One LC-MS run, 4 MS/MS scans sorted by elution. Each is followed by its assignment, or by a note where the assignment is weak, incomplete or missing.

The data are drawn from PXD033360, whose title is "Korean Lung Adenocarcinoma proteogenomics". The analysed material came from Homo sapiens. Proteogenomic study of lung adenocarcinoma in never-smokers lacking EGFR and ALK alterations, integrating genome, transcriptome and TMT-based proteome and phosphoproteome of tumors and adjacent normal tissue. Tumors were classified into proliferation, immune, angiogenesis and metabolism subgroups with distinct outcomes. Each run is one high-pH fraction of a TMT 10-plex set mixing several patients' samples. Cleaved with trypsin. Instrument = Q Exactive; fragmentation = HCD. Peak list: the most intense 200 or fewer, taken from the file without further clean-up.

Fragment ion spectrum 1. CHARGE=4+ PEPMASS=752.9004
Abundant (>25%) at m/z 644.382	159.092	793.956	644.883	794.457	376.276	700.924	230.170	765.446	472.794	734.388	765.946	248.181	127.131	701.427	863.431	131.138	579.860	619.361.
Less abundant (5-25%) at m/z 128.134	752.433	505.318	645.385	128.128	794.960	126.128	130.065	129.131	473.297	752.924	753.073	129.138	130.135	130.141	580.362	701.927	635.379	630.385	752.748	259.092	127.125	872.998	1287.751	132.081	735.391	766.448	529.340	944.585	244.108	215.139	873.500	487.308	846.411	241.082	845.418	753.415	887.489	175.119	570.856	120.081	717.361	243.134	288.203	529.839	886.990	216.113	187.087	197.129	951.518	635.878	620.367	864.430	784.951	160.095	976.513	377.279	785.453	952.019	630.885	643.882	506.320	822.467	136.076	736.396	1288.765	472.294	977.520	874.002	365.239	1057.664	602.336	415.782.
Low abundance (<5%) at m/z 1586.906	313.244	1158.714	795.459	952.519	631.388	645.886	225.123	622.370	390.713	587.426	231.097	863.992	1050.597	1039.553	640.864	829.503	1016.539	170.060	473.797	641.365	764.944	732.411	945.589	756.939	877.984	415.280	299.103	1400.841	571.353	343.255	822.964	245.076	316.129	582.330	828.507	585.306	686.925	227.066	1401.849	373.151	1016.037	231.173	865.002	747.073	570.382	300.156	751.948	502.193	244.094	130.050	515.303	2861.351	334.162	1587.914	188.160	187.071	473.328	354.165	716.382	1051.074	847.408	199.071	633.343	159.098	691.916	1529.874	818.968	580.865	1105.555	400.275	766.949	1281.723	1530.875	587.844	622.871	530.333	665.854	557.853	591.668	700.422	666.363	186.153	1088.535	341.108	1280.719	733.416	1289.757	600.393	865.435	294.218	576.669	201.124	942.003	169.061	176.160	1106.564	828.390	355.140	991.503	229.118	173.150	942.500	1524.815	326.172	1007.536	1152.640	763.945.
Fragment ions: 376.276 (y1), 505.318 (y2), 619.361 (y3), 734.388 (y4), 863.431 (y5), 976.513 (y6), 1105.555 (y7), 587.426 (b1), 294.218 (b1++), 415.280 (b3++), 944.585 (b4), 472.794 (b4++), 1057.664 (b5), 529.340 (b5++), 1158.714 (b6), 579.860 (b6++), 1287.751 (b7), 644.382 (b7++), 1400.841 (b8), 700.924 (b8++), 1529.874 (b9), 765.446 (b9++), 1586.906 (b10), 793.956 (b10++), 886.990 (b11++), 951.518 (b12++), 1016.037 (b13++), 487.308 (y2-H2O), 602.336 (y3-NH3), 716.382 (y4-H2O), 717.361 (y4-NH3), 845.418 (y5-H2O), 846.411 (y5-NH3), 1088.535 (y7-NH3), 570.856 (b6-H2O++), 635.379 (b7-H2O++), 691.916 (b8-H2O++), 784.951 (b10-H2O++), 877.984 (b11-H2O++), 169.061 (int. EG-H2O), 187.071 (int. EG), 197.129 (int. LT-H2O), 201.124 (int. DL-CO), 215.139 (int. LT), 216.113 (int. GW-CO), 225.123 (int. IE-H2O), 227.066 (int. ED-H2O), 229.118 (int. DL), 231.097 (int. TE), 241.082 (int. EE-H2O), 243.134 (int. IE), 244.094 (int. NE), 244.108 (int. GW), 245.076 (int. ED), 259.092 (int. EE), 300.156 (int. LEG), 316.129 (int. WE), 355.140 (int. EGW-H2O), 373.151 (int. EGW), 502.193 (int. EGWE), 159.092 (imm W), 230.170 (tag ion), 126.128 (reporter ion), 127.125 (reporter ion), 127.131 (reporter ion), 128.128 (reporter ion), 128.134 (reporter ion), 129.131 (reporter ion), 129.138 (reporter ion), 130.135 (reporter ion), 130.141 (reporter ion), 131.138 (reporter ion), 160.095 (imm W isotope), 231.173 (tag ion isotope), 377.279 (y1 isotope), 415.782 (b3++ isotope), 473.297 (b4++ isotope), 473.797 (b4++ 2nd isotope), 506.320 (y2 isotope), 529.839 (b5++ isotope), 571.353 (b6-H2O++ isotope), 580.362 (b6++ isotope), 580.865 (b6++ 2nd isotope), 620.367 (y3 isotope), 635.878 (b7-H2O++ isotope), 644.883 (b7++ isotope), 645.385 (b7++ 2nd isotope), 645.886 (b7++ 3rd isotope), 701.427 (b8++ isotope), 701.927 (b8++ 2nd isotope), 735.391 (y4 isotope), 736.396 (y4 2nd isotope), 765.946 (b9++ isotope), 766.448 (b9++ 2nd isotope), 766.949 (b9++ 3rd isotope), 785.453 (b10-H2O++ isotope), 794.457 (b10++ isotope), 794.960 (b10++ 2nd isotope), 795.459 (b10++ 3rd isotope), 847.408 (y5-NH3 isotope), 864.430 (y5 isotope), 865.435 (y5 2nd isotope), 887.489 (b11++ isotope), 945.589 (b4 isotope), 952.019 (b12++ isotope), 952.519 (b12++ 2nd isotope), 977.520 (y6 isotope), 1016.539 (b13++ isotope), 1106.564 (y7 isotope), 1288.765 (b7 isotope), 1289.757 (b7 2nd isotope), 1401.849 (b8 isotope), 1530.875 (b9 isotope), 1587.914 (b10 isotope)
Best match: (tmt)-K(tmt)IEDLTELEGWEELEDNEK(tmt) via the M+2 peak
Assignment confidence: secure
Theoretical neutral mass: 3005.5690 Da | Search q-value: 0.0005 | Order not fixed by the main ion series: I2-E3

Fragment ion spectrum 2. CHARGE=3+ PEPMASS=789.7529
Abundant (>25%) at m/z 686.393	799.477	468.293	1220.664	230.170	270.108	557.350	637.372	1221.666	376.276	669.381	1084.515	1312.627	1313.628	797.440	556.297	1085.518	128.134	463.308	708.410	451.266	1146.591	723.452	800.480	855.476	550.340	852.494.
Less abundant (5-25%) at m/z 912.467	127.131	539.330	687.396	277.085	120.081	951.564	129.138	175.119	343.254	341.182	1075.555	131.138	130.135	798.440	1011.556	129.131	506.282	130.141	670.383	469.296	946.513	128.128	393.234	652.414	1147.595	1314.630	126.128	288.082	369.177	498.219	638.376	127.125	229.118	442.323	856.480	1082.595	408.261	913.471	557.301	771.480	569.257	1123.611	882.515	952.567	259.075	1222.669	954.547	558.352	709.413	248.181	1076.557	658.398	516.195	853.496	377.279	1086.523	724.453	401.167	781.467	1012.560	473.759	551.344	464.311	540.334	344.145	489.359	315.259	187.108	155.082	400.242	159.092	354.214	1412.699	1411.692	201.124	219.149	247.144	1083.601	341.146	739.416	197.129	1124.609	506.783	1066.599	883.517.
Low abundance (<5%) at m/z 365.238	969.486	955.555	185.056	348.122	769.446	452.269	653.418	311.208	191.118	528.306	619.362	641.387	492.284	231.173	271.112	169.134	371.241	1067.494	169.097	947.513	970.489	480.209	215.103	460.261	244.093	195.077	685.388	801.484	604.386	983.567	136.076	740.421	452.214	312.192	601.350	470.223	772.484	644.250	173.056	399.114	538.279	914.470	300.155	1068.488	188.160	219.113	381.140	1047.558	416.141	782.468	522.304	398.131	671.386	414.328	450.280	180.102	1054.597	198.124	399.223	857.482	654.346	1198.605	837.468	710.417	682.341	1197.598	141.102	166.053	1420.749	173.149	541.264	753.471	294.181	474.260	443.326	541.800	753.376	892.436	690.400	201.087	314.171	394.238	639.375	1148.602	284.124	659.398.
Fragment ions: 175.119 (y1), 371.241 (y3), 468.293 (y4), 539.330 (y5), 652.414 (y6), 723.452 (y7), 852.494 (y8), 951.564 (y9), 1066.599 (y10), 1123.611 (y11), 1220.664 (y12), 1420.749 (y14), 343.254 (b1), 442.323 (b2), 557.350 (b3), 686.393 (b4), 799.477 (b5), 946.513 (b6), 1075.555 (b7), 1146.591 (b8), 354.214 (y3-NH3), 450.280 (y4-H2O), 451.266 (y4-NH3), 522.304 (y5-NH3), 781.467 (b5-H2O), 882.515 (b6-CH4SO), 1011.556 (b7-CH4SO), 1082.595 (b8-CH4SO), 315.259 (a1), 414.328 (a2), 658.398 (a4), 771.480 (a5), 1047.558 (a7), 141.102 (int. AP-CO), 155.082 (int. PG), 169.097 (int. AP), 169.134 (int. PV-CO), 173.056 (int. GD), 187.108 (int. VD-CO), 197.129 (int. PV), 201.087 (int. EA), 201.124 (int. VE-CO), 215.103 (int. VD), 229.118 (int. VE), 259.075 (int. M(ox)E-H2O), 270.108 (int. PGD), 277.085 (int. M(ox)E), 294.181 (int. PPV), 300.155 (int. VEA), 314.171 (int. EAL), 341.146 (int. APGD), 344.145 (int. VDE), 348.122 (int. M(ox)EA), 369.177 (int. PGDV), 401.167 (int. GDVE), 498.219 (int. PGDVE), 569.257 (int. PGDVEA), 230.170 (tag ion), 126.128 (reporter ion), 127.125 (reporter ion), 127.131 (reporter ion), 128.128 (reporter ion), 128.134 (reporter ion), 129.131 (reporter ion), 129.138 (reporter ion), 130.135 (reporter ion), 130.141 (reporter ion), 131.138 (reporter ion), 231.173 (tag ion isotope), 271.112 (int. PGD isotope), 443.326 (b2 isotope), 452.269 (y4-NH3 isotope), 469.296 (y4 isotope), 540.334 (y5 isotope), 558.352 (b3 isotope), 653.418 (y6 isotope), 659.398 (a4 isotope), 687.396 (b4 isotope), 724.453 (y7 isotope), 772.484 (a5 isotope), 782.468 (b5-H2O isotope), 800.480 (b5 isotope), 801.484 (b5 2nd isotope), 853.496 (y8 isotope), 883.517 (b6-CH4SO isotope), 947.513 (b6 isotope), 952.567 (y9 isotope), 1012.560 (b7-CH4SO isotope), 1076.557 (b7 isotope), 1083.601 (b8-CH4SO isotope), 1124.609 (y11 isotope), 1147.595 (b8 isotope), 1148.602 (b8 2nd isotope), 1221.666 (y12 isotope), 1222.669 (y12 2nd isotope)
Best match: (tmt)-LVDELM(ox)EAPGDVEALAPPVR via the M+1 peak
Assignment confidence: secure
Theoretical neutral mass: 2365.2402 Da | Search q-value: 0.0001 | Order not fixed by the main ion series: P18-V19

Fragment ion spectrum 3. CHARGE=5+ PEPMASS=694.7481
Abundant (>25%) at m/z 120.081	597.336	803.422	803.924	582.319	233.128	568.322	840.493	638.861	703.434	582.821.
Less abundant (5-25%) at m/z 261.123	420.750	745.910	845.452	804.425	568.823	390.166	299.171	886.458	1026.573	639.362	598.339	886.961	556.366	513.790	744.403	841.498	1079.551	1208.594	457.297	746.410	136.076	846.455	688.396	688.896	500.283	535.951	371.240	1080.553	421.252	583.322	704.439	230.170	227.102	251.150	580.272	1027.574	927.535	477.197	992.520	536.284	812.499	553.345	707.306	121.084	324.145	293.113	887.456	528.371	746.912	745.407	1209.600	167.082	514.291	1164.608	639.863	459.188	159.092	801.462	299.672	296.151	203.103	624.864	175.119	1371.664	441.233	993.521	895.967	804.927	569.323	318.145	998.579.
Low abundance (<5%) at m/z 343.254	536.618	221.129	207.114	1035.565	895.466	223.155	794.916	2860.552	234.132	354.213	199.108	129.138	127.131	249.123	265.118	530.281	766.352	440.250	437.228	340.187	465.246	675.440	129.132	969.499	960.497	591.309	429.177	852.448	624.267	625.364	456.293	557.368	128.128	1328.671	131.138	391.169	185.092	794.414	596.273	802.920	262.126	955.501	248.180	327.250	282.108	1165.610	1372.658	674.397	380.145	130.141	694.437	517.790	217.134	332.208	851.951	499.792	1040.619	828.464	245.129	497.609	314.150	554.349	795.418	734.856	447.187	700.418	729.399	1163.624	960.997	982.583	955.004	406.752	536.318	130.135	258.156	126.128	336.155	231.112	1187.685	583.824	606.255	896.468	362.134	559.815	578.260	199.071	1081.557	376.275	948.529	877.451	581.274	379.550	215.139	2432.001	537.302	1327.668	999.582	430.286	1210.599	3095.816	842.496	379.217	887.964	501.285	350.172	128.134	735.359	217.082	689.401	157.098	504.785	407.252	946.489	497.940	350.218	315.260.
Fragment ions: 175.119 (y1), 343.254 (b1), 457.297 (b2), 556.366 (b3), 703.434 (b4), 840.493 (b5), 420.750 (b5++), 1026.573 (b6), 513.790 (b6++), 1163.624 (b7), 582.319 (b7++), 638.861 (b8++), 688.396 (b9++), 745.910 (b10++), 497.609 (b10+++), 803.422 (b11++), 535.951 (b11+++), 851.951 (b12++), 895.466 (b13++), 258.156 (y2-CH4SO), 371.240 (y3-CH4SO), 500.283 (y4-CH4SO), 597.336 (y5-CH4SO), 744.403 (y6-CH4SO), 845.452 (y7-CH4SO), 992.520 (y8-CH4SO), 1079.551 (y9-CH4SO), 1208.594 (y10-CH4SO), 1371.664 (y11-CH4SO), 504.785 (b6-H2O++), 794.414 (b11-H2O++), 794.916 (b11-NH3++), 886.458 (b13-H2O++), 315.260 (a1), 528.371 (a3), 675.440 (a4), 812.499 (a5), 998.579 (a6), 157.098 (int. PS-CO), 167.082 (int. PS-H2O), 185.092 (int. PS), 199.071 (int. ES-H2O), 199.108 (int. PE-CO), 217.082 (int. ES), 217.134 (int. FP-CO), 221.129 (int. FT-CO), 223.155 (int. HL-CO), 227.102 (int. PE), 231.112 (int. FT-H2O), 233.128 (int. PY-CO), 245.129 (int. FP), 249.123 (int. FT), 251.150 (int. HL), 261.123 (int. PY), 265.118 (int. YE-CO), 293.113 (int. YE), 296.151 (int. HW-CO), 318.145 (int. SFT-H2O), 324.145 (int. HW), 336.155 (int. SFT), 340.187 (int. PEL), 350.218 (int. HLV), 362.134 (int. YES-H2O), 380.145 (int. YES), 390.166 (int. PYE), 437.228 (int. WHL), 447.187 (int. DPSF), 465.246 (int. HLVD), 477.197 (int. PYES), 624.267 (int. PYESF), 120.081 (imm F), 136.076 (imm Y), 159.092 (imm W), 230.170 (tag ion), 126.128 (reporter ion), 127.131 (reporter ion), 128.128 (reporter ion), 128.134 (reporter ion), 129.132 (reporter ion), 129.138 (reporter ion), 130.135 (reporter ion), 130.141 (reporter ion), 131.138 (reporter ion), 121.084 (imm F isotope), 234.132 (int. PY-CO isotope), 262.126 (int. PY isotope), 391.169 (int. PYE isotope), 421.252 (b5++ isotope), 497.940 (b10+++ isotope), 501.285 (y4-CH4SO isotope), 514.291 (b6++ isotope), 536.284 (b11+++ isotope), 536.618 (b11+++ 2nd isotope), 557.368 (b3 isotope), 582.821 (b7++ isotope), 583.322 (b7++ 2nd isotope), 583.824 (b7++ 3rd isotope), 598.339 (y5-CH4SO isotope), 639.362 (b8++ isotope), 639.863 (b8++ 2nd isotope), 688.896 (b9++ isotope), 689.401 (b9++ 2nd isotope), 704.439 (b4 isotope), 745.407 (y6-CH4SO isotope), 746.410 (b10++ isotope), 746.912 (b10++ 2nd isotope), 795.418 (b11-NH3++ isotope), 803.924 (b11++ isotope), 804.425 (b11++ 2nd isotope), 804.927 (b11++ 3rd isotope), 841.498 (b5 isotope), 842.496 (b5 2nd isotope), 846.455 (y7-CH4SO isotope), 852.448 (b12++ isotope), 886.961 (b13-H2O++ isotope), 887.456 (b13-H2O++ 2nd isotope), 887.964 (b13-H2O++ 3rd isotope), 895.967 (b13++ isotope), 896.468 (b13++ 2nd isotope), 993.521 (y8-CH4SO isotope), 999.582 (a6 isotope), 1027.574 (b6 isotope), 1080.553 (y9-CH4SO isotope), 1081.557 (y9-CH4SO 2nd isotope), 1209.600 (y10-CH4SO isotope), 1210.599 (y10-CH4SO 2nd isotope), 1372.658 (y11-CH4SO isotope)
Best match: (tmt)-LNVFHWHLVDDPSFPYESFTFPELM(ox)R via the M+1 peak
Assignment confidence: favoured
Lower-ranked matches: (tmt)-LNVFHWHLVDDPSFP(ox)YESFTFPELMR via the M+1 peak [outside chance]; (tmt)-LNVFHWHLVDDPSFPYESFTFP(ox)ELMR via the M+1 peak [outside chance]

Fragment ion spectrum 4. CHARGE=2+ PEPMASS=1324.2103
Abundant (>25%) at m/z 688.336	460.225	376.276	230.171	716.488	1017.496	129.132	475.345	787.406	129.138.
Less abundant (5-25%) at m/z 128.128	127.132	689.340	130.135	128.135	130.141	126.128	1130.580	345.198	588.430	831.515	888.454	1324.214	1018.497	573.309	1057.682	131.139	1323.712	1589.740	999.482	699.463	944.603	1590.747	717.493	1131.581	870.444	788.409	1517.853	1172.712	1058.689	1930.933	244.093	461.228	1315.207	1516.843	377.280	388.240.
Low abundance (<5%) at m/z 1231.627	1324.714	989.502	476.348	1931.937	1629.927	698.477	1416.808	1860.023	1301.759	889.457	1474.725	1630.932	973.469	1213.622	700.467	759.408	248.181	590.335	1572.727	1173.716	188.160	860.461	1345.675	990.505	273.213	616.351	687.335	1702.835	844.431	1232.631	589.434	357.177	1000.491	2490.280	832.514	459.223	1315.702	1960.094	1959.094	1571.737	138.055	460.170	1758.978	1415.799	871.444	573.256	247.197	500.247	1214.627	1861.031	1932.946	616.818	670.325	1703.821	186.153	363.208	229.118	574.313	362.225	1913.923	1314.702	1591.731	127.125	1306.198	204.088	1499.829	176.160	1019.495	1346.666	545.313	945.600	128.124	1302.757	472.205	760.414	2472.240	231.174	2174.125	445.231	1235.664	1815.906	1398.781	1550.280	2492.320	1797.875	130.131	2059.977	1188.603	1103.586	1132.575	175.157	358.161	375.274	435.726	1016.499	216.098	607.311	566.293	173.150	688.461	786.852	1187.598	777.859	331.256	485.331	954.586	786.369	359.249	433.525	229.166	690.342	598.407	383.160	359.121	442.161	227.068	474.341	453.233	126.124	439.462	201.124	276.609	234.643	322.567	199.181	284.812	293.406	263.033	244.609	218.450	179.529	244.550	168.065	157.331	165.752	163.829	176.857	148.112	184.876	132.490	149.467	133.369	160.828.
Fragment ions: 376.276 (y1), 475.345 (y2), 588.430 (y3), 716.488 (y4), 831.515 (y5), 944.603 (y6), 1057.682 (y7), 1172.712 (y8), 1301.759 (y9), 1415.799 (y10), 1516.843 (y11), 1629.927 (y12), 1758.978 (y13), 1860.023 (y14), 1959.094 (y15), 345.198 (b1), 460.225 (b2), 573.309 (b3), 688.336 (b4), 787.406 (b5), 888.454 (b6), 1017.496 (b7), 1130.580 (b8), 1231.627 (b9), 1345.675 (b10), 1474.725 (b11), 1589.740 (b12), 1702.835 (b13), 1815.906 (b14), 1930.933 (b15), 359.249 (y1-NH3), 698.477 (y4-H2O), 699.463 (y4-NH3), 1398.781 (y10-NH3), 1499.829 (y11-NH3), 670.325 (b4-H2O), 870.444 (b6-H2O), 999.482 (b7-H2O), 1213.622 (b9-H2O), 1571.737 (b12-H2O), 1572.727 (b12-NH3), 1913.923 (b15-NH3), 545.313 (a3), 759.408 (a5), 860.461 (a6), 989.502 (a7), 1314.702 (prec-H2O++), 1315.207 (prec-NH3++), 1323.712 (prec++), 201.124 (int. VT), 216.098 (int. TN), 229.118 (int. DL), 244.093 (int. NE), 357.177 (int. LDQ), 358.161 (int. EDL), 359.121 (int. NED), 445.231 (int. TELT), 460.170 (int. TNED), 472.205 (int. NEDL), 230.171 (tag ion), 126.124 (reporter ion), 126.128 (reporter ion), 127.125 (reporter ion), 127.132 (reporter ion), 128.124 (reporter ion), 128.128 (reporter ion), 128.135 (reporter ion), 129.132 (reporter ion), 129.138 (reporter ion), 130.131 (reporter ion), 130.135 (reporter ion), 130.141 (reporter ion), 131.139 (reporter ion), 231.174 (tag ion isotope), 377.280 (y1 isotope), 461.228 (b2 isotope), 476.348 (y2 isotope), 574.313 (b3 isotope), 589.434 (y3 isotope), 689.340 (b4 isotope), 690.342 (b4 2nd isotope), 700.467 (y4-NH3 isotope), 717.493 (y4 isotope), 760.414 (a5 isotope), 788.409 (b5 isotope), 832.514 (y5 isotope), 871.444 (b6-H2O isotope), 889.457 (b6 isotope), 945.600 (y6 isotope), 990.505 (a7 isotope), 1000.491 (b7-H2O isotope), 1018.497 (b7 isotope), 1019.495 (b7 2nd isotope), 1058.689 (y7 isotope), 1131.581 (b8 isotope), 1132.575 (b8 2nd isotope), 1173.716 (y8 isotope), 1214.627 (b9-H2O isotope), 1232.631 (b9 isotope), 1302.757 (y9 isotope), 1315.702 (prec-NH3++ isotope), 1324.214 (prec++ isotope), 1324.714 (prec++ 2nd isotope), 1416.808 (y10 isotope), 1517.853 (y11 isotope), 1590.747 (b12 isotope), 1630.932 (y12 isotope), 1861.031 (y14 isotope), 1931.937 (b15 isotope), 1932.946 (b15 2nd isotope), 1960.094 (y15 isotope)
Best match: (tmt)-DDLDVTELTNEDLLDQLVK(tmt) via the M+1 peak
Assignment confidence: secure
Theoretical neutral mass: 2645.4053 Da | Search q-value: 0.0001 | Order not fixed by the main ion series: none